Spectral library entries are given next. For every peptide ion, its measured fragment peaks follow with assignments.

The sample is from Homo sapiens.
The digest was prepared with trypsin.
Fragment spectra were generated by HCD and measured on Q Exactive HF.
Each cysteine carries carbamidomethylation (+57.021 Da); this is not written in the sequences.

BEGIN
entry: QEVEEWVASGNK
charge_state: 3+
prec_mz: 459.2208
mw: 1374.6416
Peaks
101.0712;68 (a1), 102.0554;104 (E immonium), 120.0812;44,
129.0656;32, 129.1025;492 (y1-H2O), 130.0654;374,
130.0865;38 (y1-NH3), 132.0815;32, 136.0755;82,
143.1183;97 (int(VA-CO)), 147.1131;157 (y1), 159.0765;96 (int(AS)),
159.0916;824 (W immonium), 171.1129;98 (int(VA)), 175.0864;157,
175.1195;103, 178.0520;32, 185.1656;145,
187.0869;122, 201.1237;83 (int(EV-CO)), 207.6017;97,
213.1597;112, 226.1189;124, 229.1185;412 (int(EV)),
240.0989;95 (b2-H2O), 241.0814;88 (b2-NH3), 244.1300;73 (y2-NH3),
247.1292;33, 249.0419;33, 257.0299;144,
258.1093;160 (b2), 259.0931;107 (int(EE)), 261.1555;148 (y2),
283.1395;86, 285.1190;34, 298.1195;35,
304.0615;38, 312.1544;92, 318.1782;219 (y3),
339.1673;68 (b3-H2O), 340.1501;134 (b3-NH3), 357.1778;123 (b3),
358.1641;88 (int(EVE)), 376.1147;35, 386.7097;75,
387.2037;32 (y4-H2O), 405.2096;412 (y4), 413.1144;31,
427.1594;35, 427.6468;41, 441.2117;75,
468.2117;74 (b4-H2O), 469.1953;77 (b4-NH3), 476.2464;999 (y5),
486.2217;79 (b4), 548.3207;75, 575.3138;214 (y6),
588.3494;97, 597.2546;173 (b5-H2O), 598.2470;96,
615.2664;149 (b5), 756.3303;31, 801.3421;89 (b6),
819.4442;77
END
Conf.: 0.99

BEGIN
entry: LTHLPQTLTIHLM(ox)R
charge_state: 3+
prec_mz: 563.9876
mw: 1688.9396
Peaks
120.0809;70, 138.0667;85, 142.1228;85,
175.1191;147 (y1), 178.1340;63, 187.0717;68,
187.1437;261 (a2), 198.1236;126 (int(PQ-CO)), 215.1384;125 (b2),
223.1553;467 (int(HL-CO)), 226.1184;416 (int(PQ)), 232.1117;111,
239.1137;226 (int(TH)), 251.1499;512 (int(HL)), 254.6532;180 (y4-CH4SO++),
258.1547;78 (y2-CH4SO), 286.6519;171 (y4++), 298.1399;111,
308.1714;169, 309.1573;80 (int(PQT-H2O)), 322.1539;73 (y2),
327.1656;208 (int(PQT)), 334.1871;332 (b3-H2O), 343.1955;86 (y5++),
349.1839;94, 352.1975;999 (b3), 371.2395;131 (y3-CH4SO),
380.1941;88, 387.2188;76 (b7-H2O++), 393.7180;76 (y6++),
396.2241;101 (b7++), 435.2391;172 (y3), 437.2883;162 (a4),
465.2812;333 (b4), 478.2259;77, 492.6103;83 (y12+++),
492.9425;121 (y12+++ isotope), 508.2990;438 (y4-CH4SO), 523.2887;68,
524.3002;90, 556.3022;81 (y9-NH3++), 572.2959;388 (y4),
572.8389;79, 581.3414;408 (y10-CH4SO++), 595.8207;99,
604.3370;120 (y10-H2O++), 613.3384;489 (y10++), 621.3828;194 (y5-CH4SO),
637.8832;68 (y11-CH4SO++), 669.8857;71 (y11++), 685.3795;154 (y5),
690.3917;74 (b6), 722.4321;475 (y6-CH4SO), 773.4344;97 (b7-H2O),
786.4291;353 (y6), 791.4415;148 (b7), 835.5099;165 (y7-CH4SO),
865.5138;80, 899.5143;147 (y7), 936.5671;286 (y8-CH4SO),
1000.5620;312 (y8), 1128.6237;72 (y9), 1161.6803;143 (y10-CH4SO),
1225.6797;92 (y10)
END
Conf.: 0.99

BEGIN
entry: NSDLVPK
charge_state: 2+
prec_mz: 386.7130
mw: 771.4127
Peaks
60.0449;64 (S immonium), 69.0702;24, 70.0293;32,
70.0658;246 (P immonium), 71.0860;25, 72.0814;242 (V immonium),
84.0448;115, 84.0812;244 (K-NH3 immonium), 86.0970;805 (L/I immonium),
87.0558;337 (a1), 88.0398;225 (D immonium), 101.0711;81,
102.0552;107, 110.0716;403, 112.0873;40,
115.0504;36, 120.0814;35, 124.0389;23,
129.0659;37, 129.1025;305 (y1-H2O), 130.0864;65 (y1-NH3),
136.0754;80, 138.0668;22, 143.1179;150,
147.1126;198 (y1), 148.0612;21, 156.0767;22,
157.0605;34, 158.0925;33, 171.1128;23,
173.1285;205, 174.0873;109 (a2), 175.1189;205,
184.0717;25 (b2-H2O), 185.1647;72, 187.1067;25,
197.1277;31 (int(VP)), 201.1237;40 (int(DL-CO)), 202.0822;90 (b2),
203.0648;25 (int(SD)), 205.0635;26, 223.1541;130,
226.1553;127 (y2-H2O), 229.1174;25 (int(DL)), 244.1655;999 (y2),
251.1497;119, 253.0450;38, 257.2473;28,
272.1681;25, 277.1677;35 (y5-H2O++), 283.0582;20,
304.0106;38, 316.1500;31 (int(SDL)), 317.1051;27 (b3),
326.1344;25, 343.2335;79 (y3), 354.1304;25,
378.2429;24, 402.2490;22, 442.2767;27,
456.3196;37 (y4), 522.3038;119, 571.3441;77 (y5),
635.3893;66
END
Conf.: 0.98

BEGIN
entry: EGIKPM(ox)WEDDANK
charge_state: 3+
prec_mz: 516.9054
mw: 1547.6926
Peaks
120.0808;75, 129.0925;28, 129.1024;595 (y1-H2O),
130.0652;218, 130.0863;65 (y1-NH3), 132.0806;22,
141.0653;22, 143.1180;28, 147.1127;63 (y1),
159.0773;42 (a2), 159.0915;442 (W immonium), 169.0609;33 (b2-H2O),
170.0600;62, 175.1186;83, 187.1441;999,
207.4017;61, 215.1389;515, 226.1177;73,
231.0602;28, 240.1335;86, 243.1339;71,
244.1286;33 (y2-NH3), 245.0952;76, 254.1490;55 (b5-H2O++),
258.1454;26, 261.1553;77 (y2), 262.1524;107,
302.0976;24 (int(DDA)), 304.0152;50, 309.1925;28,
332.1925;113 (y3), 374.7086;67, 388.7086;24,
391.1947;22, 406.7099;31, 410.2414;28 (b4-H2O),
431.1733;27 (int(PM(ox)W)), 442.1987;52, 442.7017;100,
447.2195;95 (y4), 489.5658;22, 507.2936;130 (b5-H2O),
561.2325;74 (y9++), 562.2477;271 (y5), 562.3380;30,
575.3134;61, 577.2565;447, 590.3297;175,
607.3561;27, 625.2793;64 (y10++), 654.3260;143 (b6-H2O),
673.2798;66 (y6-H2O), 676.3627;144, 688.2869;65,
691.2975;119, 706.2997;463, 775.4317;108,
776.4191;56, 786.3311;28, 787.3356;54,
819.3838;802, 840.4047;63 (b7-H2O), 877.3691;67 (y7),
1121.4575;27 (y9)
END
Conf.: 0.99